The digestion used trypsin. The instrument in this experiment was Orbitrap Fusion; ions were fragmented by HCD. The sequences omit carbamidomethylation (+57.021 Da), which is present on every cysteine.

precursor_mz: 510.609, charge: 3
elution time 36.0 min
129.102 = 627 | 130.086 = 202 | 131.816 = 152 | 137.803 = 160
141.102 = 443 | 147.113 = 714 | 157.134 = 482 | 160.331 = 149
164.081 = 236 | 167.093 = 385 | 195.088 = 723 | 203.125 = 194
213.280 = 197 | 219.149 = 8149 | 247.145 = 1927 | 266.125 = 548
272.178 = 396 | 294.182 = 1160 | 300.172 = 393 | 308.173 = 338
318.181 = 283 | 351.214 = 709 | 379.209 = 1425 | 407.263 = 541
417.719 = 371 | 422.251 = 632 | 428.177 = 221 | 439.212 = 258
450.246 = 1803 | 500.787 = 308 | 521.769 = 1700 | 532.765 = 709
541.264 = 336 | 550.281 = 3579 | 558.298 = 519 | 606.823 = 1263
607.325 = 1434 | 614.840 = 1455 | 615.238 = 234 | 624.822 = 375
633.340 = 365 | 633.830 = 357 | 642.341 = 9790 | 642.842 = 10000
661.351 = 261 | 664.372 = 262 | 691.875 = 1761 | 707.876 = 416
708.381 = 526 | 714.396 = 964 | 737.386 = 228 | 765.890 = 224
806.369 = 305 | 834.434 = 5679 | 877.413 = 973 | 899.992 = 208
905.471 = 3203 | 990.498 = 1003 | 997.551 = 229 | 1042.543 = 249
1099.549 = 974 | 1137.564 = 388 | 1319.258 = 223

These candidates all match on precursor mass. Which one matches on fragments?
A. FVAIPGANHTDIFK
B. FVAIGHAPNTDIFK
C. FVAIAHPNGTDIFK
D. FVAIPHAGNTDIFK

Answer: B

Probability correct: 99%
Ion assignments:
129.102 y1-18
130.086 y1-17
147.113 y1
167.093 internal-GH-28
195.088 internal-GH
219.149 a2
247.145 b2
266.125 internal-GHA
294.182 y2
300.172 b3-18
308.173 internal-IGH
318.181 b3
379.209 internal-AIGH
407.263 y3
417.719 y7^2+
428.177 internal-PNTD
521.769 y9^2+
541.264 internal-PNTDI
550.281 y10^2+
606.823 y11^2+
607.325 y11^2+ iso1
633.340 y12-18^2+
633.830 y12-17^2+
642.341 y12^2+
642.842 y12^2+ iso1
691.875 y13^2+
737.386 y6
834.434 y7
905.471 y8
1099.549 y10